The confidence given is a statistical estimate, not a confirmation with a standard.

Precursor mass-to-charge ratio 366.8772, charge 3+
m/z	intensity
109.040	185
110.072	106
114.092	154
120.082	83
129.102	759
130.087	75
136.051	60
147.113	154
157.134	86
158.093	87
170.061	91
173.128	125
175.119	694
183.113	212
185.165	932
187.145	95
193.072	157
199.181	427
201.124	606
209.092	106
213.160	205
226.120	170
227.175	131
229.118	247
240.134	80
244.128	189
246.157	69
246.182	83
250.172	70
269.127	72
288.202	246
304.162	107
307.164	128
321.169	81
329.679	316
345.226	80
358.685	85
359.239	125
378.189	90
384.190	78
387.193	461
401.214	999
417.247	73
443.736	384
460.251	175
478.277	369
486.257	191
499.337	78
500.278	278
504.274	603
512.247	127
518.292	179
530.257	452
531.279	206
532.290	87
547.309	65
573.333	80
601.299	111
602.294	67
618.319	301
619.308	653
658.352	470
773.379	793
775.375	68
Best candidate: VLIDKEPER
Assignment confidence: almost certain, 99%
Also possible: none found
Mods: none
Elemental formula: C48H83N13O16
Theoretical neutral mass: 1097.6081 Da
Intensity explained: 55%
Backbone bonds with an ion: 8 of 8
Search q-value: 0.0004
Organism: Burkholderia thailandensis
Observed mass: 1097.610 Da
Order taken from the database: none
Peaks accounted for: 158.093 -> y1-NH3+, 175.119 -> y1+, 185.165 -> a2+, 199.181 -> internal LI-CO, 201.124 -> internal ID-CO, 213.160 -> b2+, 227.175 -> internal LI, 229.118 -> internal ID, 244.128 -> internal DK, 304.162 -> y2+, 321.169 -> y5-NH3++, 329.679 -> y5++, 378.189 -> y6-H2O++, 384.190 -> y3-NH3+, 387.193 -> y6++, 401.214 -> y3+, 443.736 -> y7++, 486.257 -> internal IDKE, 500.278 -> y8++, 512.247 -> y4-H2O+, 530.257 -> y4+, 658.352 -> y5+, 773.379 -> y6+

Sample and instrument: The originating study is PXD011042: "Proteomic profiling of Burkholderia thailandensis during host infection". Species in the dataset: Homo sapiens and Burkholderia thailandensis. Sample details: extract: total lysate (input); fraction: gel band 10. Digestion enzyme: trypsin. Run on Q Exactive.